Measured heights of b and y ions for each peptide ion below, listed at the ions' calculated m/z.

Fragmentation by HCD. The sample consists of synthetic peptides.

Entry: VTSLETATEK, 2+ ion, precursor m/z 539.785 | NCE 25
878.447 : 100 <y8>
201.123 : 60 <b2>
678.330 : 28 <y6>
979.494 : 21 <y9>
791.415 : 16 <y7>
549.288 : 14 <y5>
490.251 : 11 <y9++>
439.727 : 6 <y8++>
377.203 : 4 <y3>
448.240 : 4 <y4>
147.113 : 2 <y1>
288.155 : 2 <b3>
401.239 : 2 <b4>
530.282 : 2 <b5>
276.155 : 1 <y2>
396.211 : 1 <y7++>

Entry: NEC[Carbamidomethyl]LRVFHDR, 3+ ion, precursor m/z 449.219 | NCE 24
551.782 : 100 <y8++>
616.304 : 44 <y9++>
471.767 : 24 <y7++>
427.205 : 10 <y3>
244.093 : 9 <b2>
175.119 : 8 <y1>
415.225 : 8 <y6++>
574.273 : 5 <y4>
214.106 : 3 <y3++>
673.342 : 3 <y5>
287.640 : 2 <y4++>
290.146 : 2 <y2>
337.158 : 2 <b5++>
404.123 : 2 <b3>
586.269 : 2 <b9++>
772.377 : 1 <b6>

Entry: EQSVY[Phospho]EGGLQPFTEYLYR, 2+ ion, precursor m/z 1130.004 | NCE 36
1088.541 : 100 <y8>
1443.727 : 24 <y12>
614.330 : 20 <y4>
1216.600 : 19 <y9>
175.119 : 16 <y1>
844.420 : 14 <y6>
1572.769 : 12 <y13>
338.182 : 10 <y2>
258.108 : 9 <b2>
451.266 : 9 <y3>
1386.705 : 9 <y11>
345.140 : 7 <b3>
743.372 : 4 <y5>
1329.684 : 3 <y10>

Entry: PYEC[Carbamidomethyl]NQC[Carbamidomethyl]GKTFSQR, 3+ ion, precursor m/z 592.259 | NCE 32
839.359 : 100 <y13++>
757.827 : 93 <y12++>
638.326 : 56 <y5>
693.306 : 51 <y11++>
823.442 : 30 <y7>
261.123 : 25 <b2>
537.278 : 23 <y4>
983.473 : 22 <y8>
390.210 : 17 <y3>
613.291 : 16 <y10++>
175.119 : 10 <y1>
766.421 : 8 <y6>
390.166 : 7 <b3>
492.240 : 6 <y8++>
1111.531 : 6 <y9>
556.269 : 5 <y9++>
1225.574 : 5 <y10>
303.178 : 4 <y2>
550.197 : 4 <b4>
664.240 : 4 <b5>
792.298 : 4 <b6>
412.225 : 3 <y7++>
383.714 : 2 <y6++>
619.750 : 2 <b10++>
1385.605 : 2 <y11>

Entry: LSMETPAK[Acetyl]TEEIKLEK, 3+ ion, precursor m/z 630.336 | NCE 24
844.942 : 100 <y14++>
888.458 : 83 <y15++>
664.377 : 67 <y11++>
714.901 : 62 <y12++>
779.422 : 50 <y13++>
201.123 : 24 <b2>
1327.747 : 8 <y11>
989.551 : 6 <y8>
147.113 : 5 <y1>
461.206 : 4 <b4>
562.254 : 4 <b5>
276.155 : 1 <y2>
389.239 : 1 <y3>
517.334 : 1 <y4>
615.851 : 1 <y10++>